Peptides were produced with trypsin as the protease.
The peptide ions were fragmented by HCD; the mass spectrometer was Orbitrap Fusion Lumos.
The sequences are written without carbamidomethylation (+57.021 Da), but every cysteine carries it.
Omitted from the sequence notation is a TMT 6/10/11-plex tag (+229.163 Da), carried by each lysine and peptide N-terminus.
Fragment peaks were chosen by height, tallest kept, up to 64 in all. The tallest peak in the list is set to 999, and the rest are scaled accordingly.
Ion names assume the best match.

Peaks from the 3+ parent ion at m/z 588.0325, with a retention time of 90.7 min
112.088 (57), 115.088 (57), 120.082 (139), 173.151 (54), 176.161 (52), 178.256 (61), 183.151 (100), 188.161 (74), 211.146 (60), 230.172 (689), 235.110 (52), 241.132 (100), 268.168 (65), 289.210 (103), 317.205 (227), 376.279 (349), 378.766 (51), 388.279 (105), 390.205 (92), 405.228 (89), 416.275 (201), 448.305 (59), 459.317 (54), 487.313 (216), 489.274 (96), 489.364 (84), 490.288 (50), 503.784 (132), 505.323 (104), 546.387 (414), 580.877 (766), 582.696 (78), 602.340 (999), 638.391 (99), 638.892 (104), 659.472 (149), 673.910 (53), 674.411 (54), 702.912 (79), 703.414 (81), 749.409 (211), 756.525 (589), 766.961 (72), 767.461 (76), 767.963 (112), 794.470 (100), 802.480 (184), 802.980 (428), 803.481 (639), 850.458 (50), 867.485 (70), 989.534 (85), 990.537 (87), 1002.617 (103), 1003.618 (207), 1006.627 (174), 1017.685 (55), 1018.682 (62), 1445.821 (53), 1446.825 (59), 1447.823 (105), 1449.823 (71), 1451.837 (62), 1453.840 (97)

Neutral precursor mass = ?
1761.076 Da, where the mass equals 3 times (m/z − 1.00728).

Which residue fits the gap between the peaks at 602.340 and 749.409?
Subtraction gives 147.069, which matches the residue mass of phenylalanine (F) (147.068).

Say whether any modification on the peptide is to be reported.
Yes, record deamidation on N4.

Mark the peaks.
112.088 imm. R-NH3 | 120.082 imm. F | 183.151 PL-CO internal | 211.146 PL internal | 230.172 cleaved tag | 268.168 PLG internal | 289.210 a1 | 317.205 b1 | 376.279 y1 | 378.766 y5++ | 388.279 a2 | 405.228 FTR internal | 416.275 b2 | 448.305 y6-NH3++ | 459.317 a3 | 487.313 b3 | 489.364 y2 | 503.784 b7++ | 546.387 y3 | 580.877 y8++ | 602.340 b4 | 638.391 y9++ | 638.892 y9++ iso1 | 659.472 y4 | 673.910 y10++ | 674.411 y10++ iso1 | 749.409 b5 | 756.525 y5 | 850.458 b6 | 989.534 b7-NH3 | 990.537 b7-NH3 iso1

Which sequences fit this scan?
1. SVAN(deam)FTRPLGIK	very strong, 99%

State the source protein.
Oxidoreductase FAD/NAD(P)-binding domain protein (Dhaf_3502, B8FQ59), residues 197 to 208.

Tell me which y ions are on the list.
y1, y2, y3, y4, y5, y8, y9 and y10.

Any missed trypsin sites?
The peptide contains none.